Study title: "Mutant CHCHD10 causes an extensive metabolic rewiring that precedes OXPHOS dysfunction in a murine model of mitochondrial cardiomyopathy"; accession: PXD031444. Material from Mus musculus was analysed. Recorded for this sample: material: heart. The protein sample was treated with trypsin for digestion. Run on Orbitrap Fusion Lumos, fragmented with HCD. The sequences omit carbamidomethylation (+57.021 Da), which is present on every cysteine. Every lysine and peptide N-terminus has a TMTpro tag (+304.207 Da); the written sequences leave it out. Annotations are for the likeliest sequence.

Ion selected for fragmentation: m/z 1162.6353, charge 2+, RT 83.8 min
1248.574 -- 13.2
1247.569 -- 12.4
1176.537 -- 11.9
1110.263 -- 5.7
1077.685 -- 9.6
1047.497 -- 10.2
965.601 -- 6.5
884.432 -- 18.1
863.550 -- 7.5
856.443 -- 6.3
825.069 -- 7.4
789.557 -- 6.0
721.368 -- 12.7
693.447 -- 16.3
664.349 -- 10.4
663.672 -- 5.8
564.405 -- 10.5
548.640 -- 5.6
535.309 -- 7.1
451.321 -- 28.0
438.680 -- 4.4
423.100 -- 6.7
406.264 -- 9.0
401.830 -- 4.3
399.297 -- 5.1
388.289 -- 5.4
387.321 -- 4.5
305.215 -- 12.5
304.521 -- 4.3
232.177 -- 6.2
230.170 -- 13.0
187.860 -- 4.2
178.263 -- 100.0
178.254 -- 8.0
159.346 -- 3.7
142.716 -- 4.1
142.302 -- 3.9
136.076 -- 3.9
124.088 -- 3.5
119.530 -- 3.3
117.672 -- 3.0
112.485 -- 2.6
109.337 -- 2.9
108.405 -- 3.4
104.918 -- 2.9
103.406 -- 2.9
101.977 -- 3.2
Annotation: 451.321 [y1] | 564.405 [y2] | 693.447 [y3] | 863.550 [y5] | 1077.685 [y7] | 406.264 [b1] | 535.309 [b2] | 664.349 [b3] | 721.368 [b4] | 884.432 [b5] | 1047.497 [b6] | 1176.537 [b7] | 1247.569 [b8] | 856.443 [a5] | 136.076 [Imm-Y] | 305.215 [tag ion] | 1248.574 [b8 iso1]
Suggested sequence: TEEGYYEAITAVELK (99%)
Mods: only the fixed ones
Chemical formula: C93[13C]14H168N18[15N]4O34
Monoisotopic mass: 2323.2444 Da
Precursor error: +5.0 ppm
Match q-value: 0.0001
Protein's organism: Mus musculus
Order not shown by the fragments: I9-T10, A11-V12